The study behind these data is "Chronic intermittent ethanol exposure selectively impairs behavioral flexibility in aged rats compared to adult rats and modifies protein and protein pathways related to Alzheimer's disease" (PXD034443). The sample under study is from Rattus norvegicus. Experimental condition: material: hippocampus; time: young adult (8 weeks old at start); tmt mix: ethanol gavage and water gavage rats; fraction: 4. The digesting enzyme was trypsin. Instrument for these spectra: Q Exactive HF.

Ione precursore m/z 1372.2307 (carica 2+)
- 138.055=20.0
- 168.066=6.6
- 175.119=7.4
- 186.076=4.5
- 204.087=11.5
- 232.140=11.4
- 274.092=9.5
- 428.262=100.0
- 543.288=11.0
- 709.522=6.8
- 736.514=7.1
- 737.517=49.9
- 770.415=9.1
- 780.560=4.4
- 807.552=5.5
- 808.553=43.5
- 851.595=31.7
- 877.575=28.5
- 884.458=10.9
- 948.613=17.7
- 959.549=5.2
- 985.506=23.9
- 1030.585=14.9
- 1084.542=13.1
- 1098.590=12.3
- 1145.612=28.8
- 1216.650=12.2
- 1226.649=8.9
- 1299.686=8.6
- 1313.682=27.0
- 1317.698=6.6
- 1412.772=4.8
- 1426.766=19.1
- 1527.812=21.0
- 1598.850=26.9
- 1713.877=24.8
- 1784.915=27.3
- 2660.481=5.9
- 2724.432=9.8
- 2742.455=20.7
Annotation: 175.119 = y1 +R, 232.140 = y2 +G, 428.262 = y4 +PV, 543.288 = y5 +D, 770.415 = y7 +NI, 884.458 = y8 +N, 985.506 = y9 +T, 1098.590 = y10 +I, 1226.649 = y11 +Q, 1313.682 = y12 +S, 1426.766 = y13 +L, 1527.812 = y14 +T, 1598.850 = y15 +A, 1713.877 = y16 +D, 1784.915 = y17 +A, 737.517 = b1 +(+304.21)-K(+304.21), 808.553 = b2 +A, 959.549 = b3 +C(+47.98), 1030.585 = b4 +A, 1145.612 = b5 +D, 1216.650 = b6 +A, 1317.698 = b7 +T, 1299.686 = b7-18, 1412.772 = b8-18, 709.522 = a1, 780.560 = a2
Top candidate: (+304.21)-K(+304.21)AC(+47.98)ADATLSQITNNIDPVGR - fairly high, 90%
Elemental formula: C102[13C]14H197N29[15N]4O40S | Monoisotopic mass: 2742.4467 Da | Mass error: +0.0 ppm | Intensity explained: 73% | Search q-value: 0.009 | Neutral mass: 2742.447 Da | Residues whose order the peaks leave open: N14-I15, P17-V18